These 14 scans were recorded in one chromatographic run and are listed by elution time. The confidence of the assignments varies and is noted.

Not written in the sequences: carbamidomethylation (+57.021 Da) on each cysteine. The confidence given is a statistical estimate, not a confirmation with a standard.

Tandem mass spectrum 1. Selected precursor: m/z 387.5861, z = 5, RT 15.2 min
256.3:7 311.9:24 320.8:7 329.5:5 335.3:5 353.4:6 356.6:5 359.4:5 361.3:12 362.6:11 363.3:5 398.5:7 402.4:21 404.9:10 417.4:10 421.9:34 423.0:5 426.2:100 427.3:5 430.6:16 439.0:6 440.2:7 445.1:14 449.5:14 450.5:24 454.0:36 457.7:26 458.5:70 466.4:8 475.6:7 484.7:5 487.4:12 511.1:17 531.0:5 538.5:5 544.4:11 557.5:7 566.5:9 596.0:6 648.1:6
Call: SQQLQHHGSQYEAQHR 99%
Modifications: none | Calculated monoisotopic mass: 1932.8939 Da | Measured neutral mass: 1932.894 Da
Identified fragments:
b8^2	458.5
y2	311.9
y6^2	402.4
y4	511.1
y10^3	404.9
b10^2	566.5

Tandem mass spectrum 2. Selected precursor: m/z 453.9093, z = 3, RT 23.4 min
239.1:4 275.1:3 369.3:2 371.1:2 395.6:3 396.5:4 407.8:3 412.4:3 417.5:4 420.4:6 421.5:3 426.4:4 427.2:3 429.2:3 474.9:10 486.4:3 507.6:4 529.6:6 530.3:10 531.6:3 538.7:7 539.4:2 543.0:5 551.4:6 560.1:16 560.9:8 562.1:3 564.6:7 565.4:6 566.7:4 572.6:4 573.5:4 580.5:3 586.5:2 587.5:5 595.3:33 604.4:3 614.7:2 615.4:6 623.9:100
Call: IGLQSQEEAEKK 99%
Modifications: none | Calculated monoisotopic mass: 1358.7042 Da | Source protein: NHS-like protein 2 (Nhsl2, B1AXH1) | Measured neutral mass: 1358.706 Da
Identified fragments:
y11^2	623.9
y10^2	595.3
y8^2	474.9
y5	604.4
y2	275.1
b4	412.4

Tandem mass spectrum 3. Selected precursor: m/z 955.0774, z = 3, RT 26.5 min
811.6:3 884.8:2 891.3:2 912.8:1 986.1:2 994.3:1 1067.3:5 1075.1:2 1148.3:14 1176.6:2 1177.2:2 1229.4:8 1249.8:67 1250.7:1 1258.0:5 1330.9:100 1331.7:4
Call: SDISGSCGITPTGYKDCAPNDRM(+15.99)CGK 60%
Measured neutral mass: 2862.210 Da
Identified fragments:
b24^2 or y24^2	1330.9
a12	1148.3
b12	1176.6

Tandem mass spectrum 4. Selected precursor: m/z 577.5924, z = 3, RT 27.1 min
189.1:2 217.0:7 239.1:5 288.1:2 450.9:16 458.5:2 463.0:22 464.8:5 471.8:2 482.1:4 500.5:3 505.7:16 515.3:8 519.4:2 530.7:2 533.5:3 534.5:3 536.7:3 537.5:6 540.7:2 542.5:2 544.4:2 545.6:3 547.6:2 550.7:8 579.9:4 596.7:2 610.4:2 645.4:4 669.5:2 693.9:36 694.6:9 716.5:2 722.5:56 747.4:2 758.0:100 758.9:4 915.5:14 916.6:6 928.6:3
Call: SEAGPMEEPRPCSAGR 99%
Modifications: only the fixed ones | Calculated monoisotopic mass: 1729.7512 Da | Source protein: Inhibitory synaptic factor 2A (Insyn2a, Q3USH1) | Measured neutral mass: 1729.755 Da
Identified fragments:
y14^2	758.0
y13^2	722.5
y12^2	693.9
y12^3	463.0
y8^2	450.9
y9^2	515.3
b9^2	464.8
y11^2	645.4
y10^2	579.9
b9	928.6
y5-NH3	533.5
b3	288.1

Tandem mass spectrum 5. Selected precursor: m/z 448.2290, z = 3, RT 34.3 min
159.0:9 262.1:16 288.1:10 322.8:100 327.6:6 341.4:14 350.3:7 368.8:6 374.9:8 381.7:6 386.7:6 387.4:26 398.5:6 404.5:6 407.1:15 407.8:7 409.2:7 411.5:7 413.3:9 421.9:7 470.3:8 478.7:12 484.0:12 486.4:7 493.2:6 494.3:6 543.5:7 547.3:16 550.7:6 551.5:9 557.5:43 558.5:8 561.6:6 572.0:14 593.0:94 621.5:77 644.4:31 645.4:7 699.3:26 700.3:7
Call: TGAFHANPCVLR 99%
Modifications: only the fixed ones | Calculated monoisotopic mass: 1341.6612 Da | Source protein: LIM domain only 7 (Lmo7, A0AAQ4VMW3) | Measured neutral mass: 1341.665 Da
Identified fragments:
y5^2 or y8^3	322.8
y10^2	593.0
y11^2	621.5
y9^2	557.5
y5	644.4
y3	387.4
b7	699.3
y4	547.3
b7-H2O^2	341.4
y8^2	484.0
b9^2	478.7
y2	288.1
b2	159.0
b7^2	350.3
y5 13C	645.4
b7 13C	700.3

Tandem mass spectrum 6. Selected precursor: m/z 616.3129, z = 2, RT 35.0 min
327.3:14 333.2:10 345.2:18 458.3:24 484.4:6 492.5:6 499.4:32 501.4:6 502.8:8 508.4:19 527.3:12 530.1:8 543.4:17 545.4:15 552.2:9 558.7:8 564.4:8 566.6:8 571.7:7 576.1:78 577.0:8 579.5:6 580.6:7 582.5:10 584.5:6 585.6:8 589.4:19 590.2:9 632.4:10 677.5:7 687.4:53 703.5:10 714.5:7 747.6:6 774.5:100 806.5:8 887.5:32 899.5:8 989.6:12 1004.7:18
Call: DTQLSSGPLGEK 99%
Modifications: none | Calculated monoisotopic mass: 1230.6092 Da | Measured neutral mass: 1230.611 Da
Identified fragments:
y8	774.5
y7	687.4
y10-H2O^2	499.4
y9	887.5
b4	458.3
y10^2	508.4
b3	345.2
y5	543.4
b5	545.4
b3-H2O	327.3
b5-H2O	527.3
b6	632.4
y3	333.2
b9	899.5

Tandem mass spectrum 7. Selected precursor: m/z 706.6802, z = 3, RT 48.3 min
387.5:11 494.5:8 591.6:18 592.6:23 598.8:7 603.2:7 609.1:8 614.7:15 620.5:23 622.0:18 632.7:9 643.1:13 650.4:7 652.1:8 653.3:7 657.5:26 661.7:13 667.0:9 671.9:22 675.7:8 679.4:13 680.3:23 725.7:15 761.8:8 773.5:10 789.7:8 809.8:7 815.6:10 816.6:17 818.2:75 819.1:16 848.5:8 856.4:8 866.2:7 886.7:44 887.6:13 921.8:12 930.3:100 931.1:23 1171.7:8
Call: MQSHGQWFEVDRTEVIR 99%
Modifications: none | Calculated monoisotopic mass: 2117.0113 Da | Measured neutral mass: 2117.019 Da
Identified fragments:
y15^2	930.3
y13^2	818.2
y14^2	886.7
y15^3	620.5
y14^3	591.6
y11^2	725.7
y3 or y6^2	387.5
y6	773.5
y10^2	632.7
y12^2	789.7
y8^2	494.5
b14^2	866.2

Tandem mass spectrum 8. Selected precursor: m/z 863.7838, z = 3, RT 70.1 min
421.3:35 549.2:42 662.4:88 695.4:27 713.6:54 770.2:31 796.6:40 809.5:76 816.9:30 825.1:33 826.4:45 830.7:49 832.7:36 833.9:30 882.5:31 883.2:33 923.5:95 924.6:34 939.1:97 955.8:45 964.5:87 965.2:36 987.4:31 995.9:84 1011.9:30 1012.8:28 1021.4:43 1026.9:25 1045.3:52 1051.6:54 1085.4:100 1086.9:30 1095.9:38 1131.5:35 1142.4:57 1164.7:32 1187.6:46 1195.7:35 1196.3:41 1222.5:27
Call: AQEATVLLKDNLELQNFLQNCK 90% or AQEVTALLKDNLELQNFLQNCK 5%
Modifications: only the fixed ones | Calculated monoisotopic mass: 2588.3268 Da | Source protein: Spectrin beta chain, erythrocytic (Sptb, P15508) | Measured neutral mass: 2588.330 Da
Identified fragments (top candidate):
b19^2	1085.4
y15^2	939.1
y7	923.5
y5	662.4
b17^2	964.5
y16^2	995.9
y6	809.5
b20^2	1142.4
y8	1051.6
b13^2	713.6
y17^2	1045.3
b18^2	1021.4
y4	549.2
y18^2	1095.9
y20^2	1195.7
y19^2	1131.5
y3	421.3
y7 13C	924.6
y9	1164.7
y14^2	882.5
b14^2	770.2
b15^2	833.9
y18-H2O^2	1086.9
b21^2	1222.5

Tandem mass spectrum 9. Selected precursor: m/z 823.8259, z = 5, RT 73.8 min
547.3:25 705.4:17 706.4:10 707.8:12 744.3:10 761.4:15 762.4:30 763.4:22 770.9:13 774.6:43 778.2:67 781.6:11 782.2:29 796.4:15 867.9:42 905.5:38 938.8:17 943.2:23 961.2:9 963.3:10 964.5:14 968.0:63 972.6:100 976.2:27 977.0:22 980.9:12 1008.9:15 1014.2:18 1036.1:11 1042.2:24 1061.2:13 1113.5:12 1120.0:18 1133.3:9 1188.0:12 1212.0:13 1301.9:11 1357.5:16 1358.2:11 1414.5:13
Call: IVPDEIEEIKETLIDWCDEKELNLILTTGGTGFAPR 90%
Modifications: only the fixed ones | Calculated monoisotopic mass: 4114.0820 Da | Measured neutral mass: 4114.093 Da
Identified fragments:
y8	762.4
y5	547.3
y7	705.4
b7	796.4
y10	964.5
y31^3	1188.0
y34^3	1301.9
y8-H2O	744.3
y7 13C	706.4

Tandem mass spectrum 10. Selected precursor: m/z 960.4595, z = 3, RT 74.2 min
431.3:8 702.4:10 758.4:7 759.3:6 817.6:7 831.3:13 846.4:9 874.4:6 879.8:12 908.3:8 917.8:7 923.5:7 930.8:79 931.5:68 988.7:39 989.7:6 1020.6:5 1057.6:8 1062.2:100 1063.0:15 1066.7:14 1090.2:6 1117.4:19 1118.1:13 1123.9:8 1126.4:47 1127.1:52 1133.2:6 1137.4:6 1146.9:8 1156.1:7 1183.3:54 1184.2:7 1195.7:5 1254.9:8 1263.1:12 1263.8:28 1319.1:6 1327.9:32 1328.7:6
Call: LLECLEFDPEEFYHLLEAAEGQAR 90%
Modifications: only the fixed ones | Calculated monoisotopic mass: 2878.3484 Da | Measured neutral mass: 2878.357 Da
Identified fragments:
y16^2	930.8
y19^2	1126.4
y8	831.3
y7	702.4
y10	1057.6
y4	431.3
y14^2	817.6
b6	758.4
b8	1020.6

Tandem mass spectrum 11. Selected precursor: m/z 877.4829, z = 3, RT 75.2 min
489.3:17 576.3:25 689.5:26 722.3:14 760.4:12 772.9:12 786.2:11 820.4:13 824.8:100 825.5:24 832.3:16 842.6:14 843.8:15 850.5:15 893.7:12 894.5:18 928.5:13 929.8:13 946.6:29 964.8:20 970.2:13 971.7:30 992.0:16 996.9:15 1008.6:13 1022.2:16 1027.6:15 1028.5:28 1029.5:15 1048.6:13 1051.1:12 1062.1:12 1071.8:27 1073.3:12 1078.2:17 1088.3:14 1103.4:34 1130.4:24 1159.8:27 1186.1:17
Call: TFFLQSGLPAPVLAEIWALSDLNK 90%
Modifications: none | Calculated monoisotopic mass: 2629.4156 Da | Measured neutral mass: 2629.427 Da
Identified fragments:
b18^2	971.7
y8	946.6
b19^2	1028.5
b20^2	1071.8
b11	1159.8
y6	689.5
y5	576.3
b8	894.5
y4	489.3
b14^2	722.3
y8-H2O	928.5
y7	760.4

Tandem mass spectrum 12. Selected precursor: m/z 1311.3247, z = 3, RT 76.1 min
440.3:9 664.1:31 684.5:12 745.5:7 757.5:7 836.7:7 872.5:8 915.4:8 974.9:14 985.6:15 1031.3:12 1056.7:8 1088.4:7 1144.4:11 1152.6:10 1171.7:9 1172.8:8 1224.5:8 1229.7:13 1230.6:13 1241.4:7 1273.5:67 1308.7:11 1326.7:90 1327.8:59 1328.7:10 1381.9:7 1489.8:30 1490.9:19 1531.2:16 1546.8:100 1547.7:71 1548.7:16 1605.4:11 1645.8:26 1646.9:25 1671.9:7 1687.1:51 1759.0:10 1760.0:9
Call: DPYGKPVDLWACGVILYILLVGYPPFWDEDQHR 90%
Modifications: only the fixed ones | Calculated monoisotopic mass: 3930.9444 Da | Measured neutral mass: 3930.952 Da
Identified fragments:
y12	1546.8
y10	1326.7
y12 13C	1547.7
y10 13C	1327.8
y10^2	664.1
y11	1489.8
y13	1645.8
y13 13C	1646.9
y11 13C	1490.9
y25^2	1531.2
b9 or y7	985.6
b17^2	974.9
y9	1229.7
y9 13C	1230.6
b18^2	1031.3
y5	684.5
b20^2	1144.4
y10-H2O	1308.7
y14	1759.0
y14 13C	1760.0
b10	1171.7
y3	440.3
b8	872.5
b10 13C	1172.8
y11^2	745.5
b15	1671.9
b15^2	836.7
b7	757.5

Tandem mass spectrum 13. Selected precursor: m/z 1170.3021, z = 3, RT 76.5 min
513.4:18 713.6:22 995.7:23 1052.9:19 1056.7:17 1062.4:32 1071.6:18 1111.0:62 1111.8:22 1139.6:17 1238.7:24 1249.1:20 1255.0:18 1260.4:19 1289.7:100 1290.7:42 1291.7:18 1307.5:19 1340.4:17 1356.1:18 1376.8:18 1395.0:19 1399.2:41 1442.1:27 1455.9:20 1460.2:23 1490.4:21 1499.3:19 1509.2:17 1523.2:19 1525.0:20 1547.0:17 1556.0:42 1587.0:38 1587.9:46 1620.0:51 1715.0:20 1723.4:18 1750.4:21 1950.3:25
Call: NPTMVEVLEEFPSIQMPATLLLTQLSLLQPR 90%
Modifications: none | Calculated monoisotopic mass: 3507.8721 Da | Measured neutral mass: 3507.884 Da
Identified fragments:
b11	1289.7
y20^2	1111.0
b14 13C	1587.9
b11 13C	1290.7
b14	1587.0
y19^2	1062.4
y6	713.6
b15	1715.0
y22^2	1249.1
y12	1395.0
y4	513.4

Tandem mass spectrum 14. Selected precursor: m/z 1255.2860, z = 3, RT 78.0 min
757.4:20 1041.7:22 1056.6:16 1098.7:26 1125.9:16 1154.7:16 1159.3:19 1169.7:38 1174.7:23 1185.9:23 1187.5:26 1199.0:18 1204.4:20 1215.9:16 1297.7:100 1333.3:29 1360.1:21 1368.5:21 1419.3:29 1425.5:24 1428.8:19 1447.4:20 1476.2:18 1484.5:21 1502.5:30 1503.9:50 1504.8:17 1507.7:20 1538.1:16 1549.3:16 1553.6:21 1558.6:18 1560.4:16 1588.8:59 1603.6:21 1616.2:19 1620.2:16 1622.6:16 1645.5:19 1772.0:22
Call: (-17.03)-QGASFIGILDIAGFEIFELNSFEQLCINYTNEK 90%
Modifications: cyclisation to pyroglutamate on the N-terminus | Calculated monoisotopic mass: 3762.8127 Da | Measured neutral mass: 3762.836 Da
Identified fragments:
y25^2	1503.9
b12	1169.7
b11	1098.7
y8	1041.7
b8	757.4
y12	1558.6
y9	1154.7

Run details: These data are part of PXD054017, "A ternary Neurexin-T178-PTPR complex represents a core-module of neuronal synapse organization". Species in the dataset: Mus musculus and Rattus norvegicus. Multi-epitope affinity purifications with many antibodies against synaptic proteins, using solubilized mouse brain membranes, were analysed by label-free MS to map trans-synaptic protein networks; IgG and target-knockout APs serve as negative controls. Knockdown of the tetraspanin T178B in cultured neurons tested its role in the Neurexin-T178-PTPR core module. Conditions of this sample: material: brain membrane fraction; treatment: control IgG affinity purification; method: Orbitrap Elite, CID top10. The protease used was trypsin. MS2 fragmentation method: CID. Fragment masses are of low resolution, good to about 0.5 m/z.